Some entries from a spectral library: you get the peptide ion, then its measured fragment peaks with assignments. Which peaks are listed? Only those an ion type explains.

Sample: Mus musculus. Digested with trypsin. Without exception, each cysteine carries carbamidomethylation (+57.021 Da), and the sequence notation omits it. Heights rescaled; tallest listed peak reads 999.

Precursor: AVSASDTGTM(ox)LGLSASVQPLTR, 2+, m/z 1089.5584
143.118,121 <a2>
159.076,91 <internal-SA>
171.113,133 <b2>
175.119,166 <y1>
240.134,131 <b3-H2O>
258.145,111 <b3>
276.167,96 <y2>
311.171,113 <b4-H2O>
361.135,76 <internal-SASD>
469.280,67 <y4-NH3>
486.303,999 <y4>
531.243,55 <b6>
614.364,345 <y5>
632.288,53 <b7>
713.432,109 <y6>
772.345,74 <b9-H2O>
800.463,301 <y7>
871.499,264 <y8>
919.383,67 <b10-H2O>
958.531,601 <y9>
1071.620,190 <y10>
1128.637,701 <y11>
1241.722,320 <y12>
1388.748,78 <y13>
1482.832,121 <y15-CH4SO>
1489.811,53 <y14>
1546.828,101 <y15>
1547.822,128 <y15 13C>
1583.883,51 <y16-CH4SO>
Probability: 99%

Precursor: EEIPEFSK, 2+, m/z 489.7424
102.055,76 <a1>
120.081,363 <Imm-F>
129.102,373 <y1-H2O>
130.086,257 <y1-NH3>
147.113,301 <y1>
227.102,241 <internal-PE>
231.097,198 <a2>
234.145,118 <y2>
241.081,164 <b2-H2O>
259.092,271 <b2>
304.158,334 <y5++>
374.171,171 <internal-PEF>
381.212,301 <y3>
461.202,91 <internal-PEFS>
510.254,119 <y4>
589.297,74 <y5-H2O>
607.308,999 <y5>
720.393,120 <y6>
Probability: 99%

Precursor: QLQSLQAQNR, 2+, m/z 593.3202
101.071,440 <a1>
175.119,232 <y1>
214.155,500 <a2>
224.139,361 <b2-H2O>
225.123,196 <b2-NH3>
242.149,245 <b2>
289.161,128 <y2>
352.198,153 <b3-H2O>
353.181,275 <b3-NH3>
417.219,151 <y3>
440.214,156 <b4-NH3>
488.257,516 <y4>
584.315,675 <precursor-H2O++>
599.290,155 <y5-NH3>
616.315,673 <y5>
729.399,381 <y6>
816.429,999 <y7>
927.464,213 <y8-NH3>
944.489,900 <y8>
Probability: 99%